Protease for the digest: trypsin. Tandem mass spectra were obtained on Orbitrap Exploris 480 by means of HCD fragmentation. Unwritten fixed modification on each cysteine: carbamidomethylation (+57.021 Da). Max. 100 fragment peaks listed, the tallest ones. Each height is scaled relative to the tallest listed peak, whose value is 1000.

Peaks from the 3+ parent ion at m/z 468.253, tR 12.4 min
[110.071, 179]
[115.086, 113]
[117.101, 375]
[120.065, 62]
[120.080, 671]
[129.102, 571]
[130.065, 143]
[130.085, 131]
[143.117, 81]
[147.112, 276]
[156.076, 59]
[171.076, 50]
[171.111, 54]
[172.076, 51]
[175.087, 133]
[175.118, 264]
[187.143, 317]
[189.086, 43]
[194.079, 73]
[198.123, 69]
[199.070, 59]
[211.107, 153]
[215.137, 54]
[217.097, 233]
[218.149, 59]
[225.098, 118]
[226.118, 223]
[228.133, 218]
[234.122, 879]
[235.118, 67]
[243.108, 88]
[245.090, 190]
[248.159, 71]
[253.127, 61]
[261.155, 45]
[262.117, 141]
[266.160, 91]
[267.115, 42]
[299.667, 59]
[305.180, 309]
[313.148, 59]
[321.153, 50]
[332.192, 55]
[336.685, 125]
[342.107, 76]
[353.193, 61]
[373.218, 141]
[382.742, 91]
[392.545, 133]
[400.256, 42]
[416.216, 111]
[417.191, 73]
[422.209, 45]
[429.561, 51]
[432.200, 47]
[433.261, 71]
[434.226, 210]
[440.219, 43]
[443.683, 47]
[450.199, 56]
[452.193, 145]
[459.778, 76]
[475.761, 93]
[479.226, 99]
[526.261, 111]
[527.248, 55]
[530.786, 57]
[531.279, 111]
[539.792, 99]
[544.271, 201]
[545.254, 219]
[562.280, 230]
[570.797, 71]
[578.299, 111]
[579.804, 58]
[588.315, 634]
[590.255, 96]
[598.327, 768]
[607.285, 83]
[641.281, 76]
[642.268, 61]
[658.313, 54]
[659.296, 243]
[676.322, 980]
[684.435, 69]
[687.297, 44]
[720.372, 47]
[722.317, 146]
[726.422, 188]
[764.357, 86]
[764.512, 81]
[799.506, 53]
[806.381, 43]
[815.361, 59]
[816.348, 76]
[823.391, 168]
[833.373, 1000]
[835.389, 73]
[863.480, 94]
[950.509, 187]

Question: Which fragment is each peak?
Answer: y5+ at 598.327, y10++ at 588.315, y1+ at 175.118, b2+ at 228.133, y6+ at 726.422, y8+ at 950.509, immonium H at 110.071, b2-NH3+ at 211.107, y3+ at 373.218, y10+++ at 392.545, y9-NH3++ at 531.279, int PQSHK at 578.299, y9++ at 539.792, y7+ at 863.480, y8++ at 475.761, int SHK at 353.193, int PQS at 313.148, y5++ at 299.667, y10-NH3++ at 579.804, y9-H2O++ at 530.786

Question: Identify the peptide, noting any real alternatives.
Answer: VQPQSHKPQPTR (very high)